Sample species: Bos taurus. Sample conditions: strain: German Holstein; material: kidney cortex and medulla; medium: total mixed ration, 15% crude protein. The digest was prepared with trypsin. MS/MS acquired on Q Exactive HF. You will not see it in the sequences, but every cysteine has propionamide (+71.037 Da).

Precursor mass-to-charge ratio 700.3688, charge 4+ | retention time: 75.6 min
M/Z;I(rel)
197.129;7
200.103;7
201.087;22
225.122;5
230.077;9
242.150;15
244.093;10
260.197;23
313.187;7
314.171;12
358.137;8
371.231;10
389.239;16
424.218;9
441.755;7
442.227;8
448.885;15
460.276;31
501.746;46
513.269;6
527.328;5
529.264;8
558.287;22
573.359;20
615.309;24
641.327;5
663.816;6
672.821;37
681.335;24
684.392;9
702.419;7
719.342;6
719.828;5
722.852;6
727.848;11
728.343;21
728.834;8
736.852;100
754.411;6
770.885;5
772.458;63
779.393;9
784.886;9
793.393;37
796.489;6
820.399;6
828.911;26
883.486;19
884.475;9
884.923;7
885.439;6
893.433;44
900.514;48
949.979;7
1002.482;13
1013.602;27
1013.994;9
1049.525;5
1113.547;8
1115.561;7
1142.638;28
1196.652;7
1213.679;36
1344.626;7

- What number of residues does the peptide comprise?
  25 amino acid residues.

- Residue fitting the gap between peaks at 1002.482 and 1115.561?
  Between the peaks lies a gap of 113.079, matching leucine or isoleucine (L/I), for which the residue mass is 113.084.

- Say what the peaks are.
  * 260.197 = y_2 +LK
* 389.239 = y_3 +E
* 460.276 = y_4 +A
* 573.359 = y_5 +I
* 772.458 = y_7 +AQ
* 900.514 = y_8 +Q
* 1013.602 = y_9 +L
* 1142.638 = y_10 +E
* 1213.679 = y_11 +A
* 527.328 = b_4
* 1002.482 = b_9
* 501.746 = b_9(2+)
* 1115.561 = b_10 +L
* 558.287 = b_10(2+)
* 615.309 = b_11(2+) +N
* 1344.626 = b_12 +D
* 672.821 = b_12(2+)
* 448.885 = b_12(3+)
* 736.852 = b_13(2+) +Q
* 793.393 = b_14(2+) +I
* 529.264 = b_14(3+)
* 828.911 = b_15(2+) +A
* 893.433 = b_16(2+) +E
* 949.979 = b_17(2+) +L
* 1013.994 = b_18(2+) +Q
* 1049.525 = b_19(2+) +A
* 1113.547 = b_20(2+) +Q
* 371.231 = y_3-18
* 684.392 = y_6-17
* 883.486 = y_8-17
* 441.755 = y_8-18(2+)
* 1196.652 = y_11-17
* 663.816 = b_12-18(2+)
* 727.848 = b_13-18(2+)
* 728.343 = b_13-17(2+)
* 784.886 = b_14-17(2+)
* 820.399 = b_15-17(2+)
* 884.923 = b_16-17(2+)
* 200.103 = QA internal
* 201.087 = AE internal
* 230.077 = ND internal
* 242.150 = QI internal
* 244.093 = DQ internal
* 313.187 = QIA internal
* 314.171 = IAE internal
* 358.137 = NDQ internal
* 442.227 = QIAE internal

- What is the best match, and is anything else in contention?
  {"RKLEGDSTDLNDQIAELQAQIAELK": "99%"}

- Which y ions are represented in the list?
  y2, y3, y4, y5, y7, y8, y9, y10 and y11.

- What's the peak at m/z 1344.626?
  The identity of the m/z 1344.626 peak is b_12: the first 12 residues (RKLEGDSTDLND), charge 1+.

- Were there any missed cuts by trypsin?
  2; cleavage was missed after R1 and K2.